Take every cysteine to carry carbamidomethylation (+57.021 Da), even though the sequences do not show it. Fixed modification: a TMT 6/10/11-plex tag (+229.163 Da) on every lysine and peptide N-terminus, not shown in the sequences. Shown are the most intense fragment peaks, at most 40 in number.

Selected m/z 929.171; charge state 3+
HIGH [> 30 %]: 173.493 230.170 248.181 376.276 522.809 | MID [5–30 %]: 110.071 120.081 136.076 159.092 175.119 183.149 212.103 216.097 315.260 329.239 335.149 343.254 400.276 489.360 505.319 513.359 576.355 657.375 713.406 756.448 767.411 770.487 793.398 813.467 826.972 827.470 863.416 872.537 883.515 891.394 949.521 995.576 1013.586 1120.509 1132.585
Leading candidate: AENIVGLSLPDTTIPIECQEK 90%
Mods: only the fixed ones
Matched intensity: 34%
Bond coverage: 8 of 20
Observed mass: 2784.491 Da
Order not fixed by the main ion series: A1-I4, L7-S8, L9-I14, P15-E17, C18-Q19
Fragment assignments:
m/z 230.17: whole tag
m/z 376.28: y1
m/z 505.32: y2
m/z 657.38: b4
m/z 756.45: b5
m/z 793.40: y4
m/z 813.47: b6
m/z 995.58: b8-H2O
m/z 1013.59: b8
m/z 1132.59: y7

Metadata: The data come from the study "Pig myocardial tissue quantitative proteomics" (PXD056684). The sample comes from Sus scrofa domesticus. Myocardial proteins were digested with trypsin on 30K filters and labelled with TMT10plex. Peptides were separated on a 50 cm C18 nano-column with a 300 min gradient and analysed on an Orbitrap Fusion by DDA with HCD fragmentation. Sample details: strain: Large White; material: myocardial tissue. Proteins were proteolysed with trypsin. Fragmentation: HCD; instrument: Orbitrap Fusion.